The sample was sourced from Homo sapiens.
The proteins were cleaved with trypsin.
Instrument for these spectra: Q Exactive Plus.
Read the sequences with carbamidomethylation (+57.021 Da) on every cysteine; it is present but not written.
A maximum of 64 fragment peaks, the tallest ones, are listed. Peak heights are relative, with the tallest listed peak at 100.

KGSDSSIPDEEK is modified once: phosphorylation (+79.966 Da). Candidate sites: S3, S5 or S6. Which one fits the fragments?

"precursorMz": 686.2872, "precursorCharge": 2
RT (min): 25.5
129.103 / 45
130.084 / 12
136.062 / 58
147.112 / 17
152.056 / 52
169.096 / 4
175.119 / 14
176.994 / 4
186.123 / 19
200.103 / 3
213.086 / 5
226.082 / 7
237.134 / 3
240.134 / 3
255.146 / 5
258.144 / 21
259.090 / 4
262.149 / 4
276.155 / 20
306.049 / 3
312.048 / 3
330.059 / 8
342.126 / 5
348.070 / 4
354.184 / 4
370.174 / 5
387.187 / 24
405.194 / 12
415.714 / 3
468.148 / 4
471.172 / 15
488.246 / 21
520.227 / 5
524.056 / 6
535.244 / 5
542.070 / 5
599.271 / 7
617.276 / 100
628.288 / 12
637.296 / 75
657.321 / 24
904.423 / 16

Placement on S3 fits b4+ at 468.148 and y8+ at 904.423; placement on S5 does not. b4+ at 468.148 and y8+ at 904.423: consistent with S3, not with S6. Localized to S3: KGS(ph)DSSIPDEEK.

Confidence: 0.99
Ion assignments: {"147.112": "y1+", "276.155": "y2+", "405.194": "y3+", "520.227": "y4+", "617.276": "y5+", "904.423": "y8+", "186.123": "b2+", "468.148": "b4+", "129.103": "y1-H2O+", "130.084": "y1-NH3+", "258.144": "y2-H2O+", "387.187": "y3-H2O+", "599.271": "y5-H2O+", "169.096": "b2-NH3+", "255.146": "b3-H3PO4+", "370.174": "b4-H3PO4+", "657.321": "b7-H3PO4+", "637.296": "precursor-H3PO4++", "213.086": "int(PD)", "259.090": "int(EE)", "342.126": "int(PDE)", "471.172": "int(PDEE)"}